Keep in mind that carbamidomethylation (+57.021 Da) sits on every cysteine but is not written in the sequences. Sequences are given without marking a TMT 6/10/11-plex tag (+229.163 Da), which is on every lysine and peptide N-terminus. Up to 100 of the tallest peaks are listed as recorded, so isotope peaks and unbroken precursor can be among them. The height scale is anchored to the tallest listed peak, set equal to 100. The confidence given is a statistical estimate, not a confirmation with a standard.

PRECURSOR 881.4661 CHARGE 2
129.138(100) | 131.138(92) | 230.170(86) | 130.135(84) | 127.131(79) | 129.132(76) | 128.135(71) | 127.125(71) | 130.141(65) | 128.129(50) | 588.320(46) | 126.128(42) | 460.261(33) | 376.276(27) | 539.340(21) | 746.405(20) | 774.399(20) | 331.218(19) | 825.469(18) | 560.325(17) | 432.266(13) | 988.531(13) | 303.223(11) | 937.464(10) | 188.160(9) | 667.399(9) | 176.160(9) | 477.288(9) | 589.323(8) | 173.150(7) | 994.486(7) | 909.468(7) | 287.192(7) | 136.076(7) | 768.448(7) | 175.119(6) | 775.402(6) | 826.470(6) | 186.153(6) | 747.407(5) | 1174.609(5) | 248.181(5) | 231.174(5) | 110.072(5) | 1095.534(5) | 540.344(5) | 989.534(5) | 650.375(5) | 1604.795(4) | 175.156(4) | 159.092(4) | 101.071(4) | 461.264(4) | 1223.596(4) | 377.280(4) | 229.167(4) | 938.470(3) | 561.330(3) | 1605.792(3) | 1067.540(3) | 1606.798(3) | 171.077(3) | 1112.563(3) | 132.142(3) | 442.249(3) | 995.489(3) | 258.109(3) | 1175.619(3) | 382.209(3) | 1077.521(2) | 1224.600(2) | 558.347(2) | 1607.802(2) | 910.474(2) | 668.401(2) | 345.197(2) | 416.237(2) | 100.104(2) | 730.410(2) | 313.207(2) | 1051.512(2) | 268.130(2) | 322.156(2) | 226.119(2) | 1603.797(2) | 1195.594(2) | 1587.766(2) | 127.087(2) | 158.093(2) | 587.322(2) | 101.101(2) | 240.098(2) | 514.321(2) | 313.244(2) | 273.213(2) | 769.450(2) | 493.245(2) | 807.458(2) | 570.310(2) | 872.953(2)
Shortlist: {"TEQWYGTQYK": 0.99}
PTMs: only the fixed ones
Formula: C76[13C]8H122N16[15N]2O23
Calculated monoisotopic mass: 1760.9139 Da
Mass error: +2.1 ppm
Intensity explained: 90%
Bond coverage: 9 of 9
From protein: Insulin-degrading enzyme (Ide, Q9JHR7)
Residues: 492-501
Neutral mass: 1760.918 Da
What each peak is: [(101.071, "immonium Q"), (126.128, "reporter ion"), (127.125, "reporter ion"), (127.131, "reporter ion"), (128.129, "reporter ion"), (128.135, "reporter ion"), (129.132, "reporter ion"), (129.138, "reporter ion"), (130.135, "reporter ion"), (130.141, "reporter ion"), (131.138, "reporter ion"), (132.142, "reporter ion M+1"), (136.076, "immonium Y"), (159.092, "immonium W"), (230.170, "whole tag"), (231.174, "whole tag M+1"), (240.098, "EQ-H2O internal"), (258.109, "EQ internal"), (303.223, "a1+"), (331.218, "b1+"), (376.276, "y1+"), (377.280, "y1+ M+1"), (432.266, "a2+"), (442.249, "b2-H2O+"), (460.261, "b2+"), (461.264, "b2+ M+1"), (539.340, "y2+"), (540.344, "y2+ M+1"), (560.325, "a3+"), (561.330, "a3+ M+1"), (570.310, "b3-H2O+"), (588.320, "b3+"), (589.323, "b3+ M+1"), (650.375, "y3-NH3+"), (667.399, "y3+"), (668.401, "y3+ M+1"), (746.405, "a4+"), (747.407, "a4+ M+1"), (768.448, "y4+"), (769.450, "y4+ M+1"), (774.399, "b4+"), (775.402, "b4+ M+1"), (807.458, "y5-H2O+"), (825.469, "y5+"), (826.470, "y5+ M+1"), (872.953, "prec-NH3++"), (909.468, "a5+"), (910.474, "a5+ M+1"), (937.464, "b5+"), (938.470, "b5+ M+1"), (988.531, "y6+"), (989.534, "y6+ M+1"), (994.486, "b6+"), (995.489, "b6+ M+1"), (1067.540, "a7+"), (1077.521, "b7-H2O+"), (1095.534, "b7+"), (1174.609, "y7+"), (1175.619, "y7+ M+1"), (1195.594, "a8+"), (1223.596, "b8+"), (1224.600, "b8+ M+1")]

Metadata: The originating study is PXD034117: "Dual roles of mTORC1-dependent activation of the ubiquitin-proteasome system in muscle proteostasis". Sample from Mus musculus. Proteomics of mouse muscle with chronic mTORC1 stimulation through muscle-specific Tsc1 deletion, with or without PKB/Akt stimulation, compared with controls. The study tests how mTORC1 drives ubiquitin-proteasome system stimulation and muscle atrophy. The sample: material: skeletal muscle. Protein cleavage by trypsin. Instrument used: Q Exactive HF.